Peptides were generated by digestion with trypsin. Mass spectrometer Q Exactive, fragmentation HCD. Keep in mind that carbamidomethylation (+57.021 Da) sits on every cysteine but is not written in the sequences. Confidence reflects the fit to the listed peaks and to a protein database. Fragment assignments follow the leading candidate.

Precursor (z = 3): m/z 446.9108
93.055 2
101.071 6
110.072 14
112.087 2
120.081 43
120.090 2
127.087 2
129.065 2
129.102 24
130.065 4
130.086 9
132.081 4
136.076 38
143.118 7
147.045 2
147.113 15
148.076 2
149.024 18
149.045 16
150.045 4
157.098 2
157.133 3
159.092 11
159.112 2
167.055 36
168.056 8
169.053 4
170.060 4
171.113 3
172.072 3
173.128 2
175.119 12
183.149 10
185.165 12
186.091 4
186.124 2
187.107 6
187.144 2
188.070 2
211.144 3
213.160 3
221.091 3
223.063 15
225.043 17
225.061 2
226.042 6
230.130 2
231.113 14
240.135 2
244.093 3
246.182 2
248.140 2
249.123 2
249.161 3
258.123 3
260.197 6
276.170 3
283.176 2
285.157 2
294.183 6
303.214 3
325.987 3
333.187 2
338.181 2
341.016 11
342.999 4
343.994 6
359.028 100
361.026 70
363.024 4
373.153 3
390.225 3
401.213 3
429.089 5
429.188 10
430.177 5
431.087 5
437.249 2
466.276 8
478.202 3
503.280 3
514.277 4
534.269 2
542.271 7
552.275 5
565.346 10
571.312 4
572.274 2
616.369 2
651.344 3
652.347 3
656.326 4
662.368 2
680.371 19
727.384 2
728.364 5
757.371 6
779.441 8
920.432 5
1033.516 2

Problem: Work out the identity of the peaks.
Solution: 147.11: y1 +K, 303.21: y2 +R, 466.28: y3 +Y, 565.35: y4 +V, 283.18: y4++, 680.37: y5 +D, 779.44: y6 +V, 390.23: y6++, 129.10: y1-H2O, 130.09: y1-NH3, 662.37: y5-H2O, 258.12: b2-H2O, 373.15: b3-NH3, 429.19: b4-H2O, 430.18: b4-NH3, 542.27: b5-H2O, 101.07: a1, 248.14: a2, 285.16: NGL internal, 534.27: DVYR internal, 112.09: imm. R-NH3, 120.08: imm. F, 136.08: imm. Y

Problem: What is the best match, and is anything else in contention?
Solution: {"QFNGLVDVYRK": "99%"}

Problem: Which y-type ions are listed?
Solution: y1, y2, y3, y4, y5 and y6.

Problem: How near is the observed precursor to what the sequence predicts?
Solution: Theoretical m/z = 446.9103, thus error = +1.0 ppm.

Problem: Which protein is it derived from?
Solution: ADP/ATP translocase (RRG08_043413, A0AAE1AU19), residues 200 to 210.

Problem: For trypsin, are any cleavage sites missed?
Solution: Cleavage did not occur after R10; the total is 1.